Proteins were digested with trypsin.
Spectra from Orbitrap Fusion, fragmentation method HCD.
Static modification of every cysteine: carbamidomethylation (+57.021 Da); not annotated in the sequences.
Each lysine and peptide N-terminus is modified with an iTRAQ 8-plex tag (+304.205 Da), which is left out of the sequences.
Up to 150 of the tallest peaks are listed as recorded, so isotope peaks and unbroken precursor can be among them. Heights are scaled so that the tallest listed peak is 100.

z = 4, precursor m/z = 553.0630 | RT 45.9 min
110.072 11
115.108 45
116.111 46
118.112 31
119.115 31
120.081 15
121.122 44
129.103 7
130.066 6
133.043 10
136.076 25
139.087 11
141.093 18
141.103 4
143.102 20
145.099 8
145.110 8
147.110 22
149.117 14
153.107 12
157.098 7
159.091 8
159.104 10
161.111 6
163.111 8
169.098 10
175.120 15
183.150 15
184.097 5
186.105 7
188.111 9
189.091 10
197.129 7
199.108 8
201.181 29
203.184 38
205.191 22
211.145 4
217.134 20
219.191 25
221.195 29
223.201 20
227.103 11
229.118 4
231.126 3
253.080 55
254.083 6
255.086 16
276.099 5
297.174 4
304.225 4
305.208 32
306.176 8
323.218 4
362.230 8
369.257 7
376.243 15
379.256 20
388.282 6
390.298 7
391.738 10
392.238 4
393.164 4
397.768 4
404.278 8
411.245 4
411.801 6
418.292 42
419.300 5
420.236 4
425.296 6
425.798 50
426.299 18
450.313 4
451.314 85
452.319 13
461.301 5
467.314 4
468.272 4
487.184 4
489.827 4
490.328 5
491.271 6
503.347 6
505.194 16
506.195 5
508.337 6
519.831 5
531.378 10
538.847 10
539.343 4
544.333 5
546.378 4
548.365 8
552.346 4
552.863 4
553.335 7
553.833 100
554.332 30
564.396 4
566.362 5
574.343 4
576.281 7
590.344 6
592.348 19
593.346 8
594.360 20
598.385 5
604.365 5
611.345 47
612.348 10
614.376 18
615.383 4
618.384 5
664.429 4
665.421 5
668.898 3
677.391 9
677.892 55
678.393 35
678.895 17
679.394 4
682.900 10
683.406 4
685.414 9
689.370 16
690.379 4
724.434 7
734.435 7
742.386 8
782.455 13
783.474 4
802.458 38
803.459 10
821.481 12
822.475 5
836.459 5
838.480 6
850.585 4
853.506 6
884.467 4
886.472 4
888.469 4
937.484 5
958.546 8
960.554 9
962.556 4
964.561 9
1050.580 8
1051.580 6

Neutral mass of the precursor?
Evaluating 4 × (m/z − 1.00728) gives 2208.223 Da.

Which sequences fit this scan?
* LKPEYDIMCK [confident]

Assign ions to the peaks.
{"451.314": "y1", "611.345": "y2", "306.176": "y2^2", "742.386": "y3", "418.292": "b1", "850.585": "b2", "425.798": "b2^2", "538.847": "b4^2", "677.892": "b6^2", "734.435": "b7^2", "390.298": "a1", "505.194": "int. PEYD", "133.043": "imm. C(cam)", "136.076": "imm. Y", "115.108": "tag reporter", "116.111": "tag reporter", "118.112": "tag reporter", "119.115": "tag reporter", "121.122": "tag reporter", "426.299": "b2^2 M+1", "452.319": "y1 M+1", "506.195": "int. PEYD M+1", "612.348": "y2 M+1", "678.393": "b6^2 M+1", "678.895": "b6^2 M+2", "679.394": "b6^2 M+3"}

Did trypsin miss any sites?
There are none.

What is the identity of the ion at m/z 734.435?
m/z 734.435 represents b7^2, namely the first 7 residues (LKPEYDI), charge 2+.

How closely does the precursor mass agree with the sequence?
The deviation from the calculated m/z of 553.0676 is -8.4 ppm.

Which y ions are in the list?
y1, y2 and y3.